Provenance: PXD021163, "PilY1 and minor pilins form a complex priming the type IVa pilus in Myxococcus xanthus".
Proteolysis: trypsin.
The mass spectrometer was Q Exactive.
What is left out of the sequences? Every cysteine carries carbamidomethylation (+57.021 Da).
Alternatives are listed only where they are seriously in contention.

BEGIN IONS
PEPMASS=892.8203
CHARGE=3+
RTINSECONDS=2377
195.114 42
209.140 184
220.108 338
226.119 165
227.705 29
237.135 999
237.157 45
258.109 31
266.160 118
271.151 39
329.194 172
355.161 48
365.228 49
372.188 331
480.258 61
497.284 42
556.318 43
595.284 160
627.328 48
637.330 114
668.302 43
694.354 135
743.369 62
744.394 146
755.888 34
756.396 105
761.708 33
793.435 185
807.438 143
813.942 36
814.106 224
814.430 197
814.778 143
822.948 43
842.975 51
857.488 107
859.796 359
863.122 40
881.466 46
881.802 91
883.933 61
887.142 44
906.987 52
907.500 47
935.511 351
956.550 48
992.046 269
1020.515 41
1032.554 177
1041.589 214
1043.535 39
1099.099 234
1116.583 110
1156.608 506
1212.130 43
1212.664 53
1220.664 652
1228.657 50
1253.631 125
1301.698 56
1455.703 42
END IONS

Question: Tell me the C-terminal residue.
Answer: It is arginine (R).

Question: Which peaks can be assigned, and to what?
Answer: 329.19 (y3), 497.28 (y5), 793.44 (y8), 935.51 (y10), 1032.55 (y11), 1301.70 (y14), 842.98 (y17^2+), 992.05 (y20^2+), 1041.59 (y21^2+), 1099.10 (y22^2+), 1156.61 (y23^2+), 1220.66 (y24^2+), 814.11 (y24^3+), 859.80 (y25^3+), 237.14 (b2), 365.23 (b3), 480.26 (b4), 595.28 (b5), 694.35 (b6), 807.44 (b7), 822.95 (b15^2+), 906.99 (b17^2+), 1116.58 (y12-17), 1212.13 (y24-17^2+), 813.94 (b15-18^2+), 814.43 (b15-17^2+), 209.14 (a2), 887.14 (parent-17^3+), 226.12 (internal-QP), 266.16 (internal-HK), 271.15 (internal-NR)

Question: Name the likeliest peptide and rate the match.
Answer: VHKDDVLGQLNRPATPAAPAQPAGPR [0.99]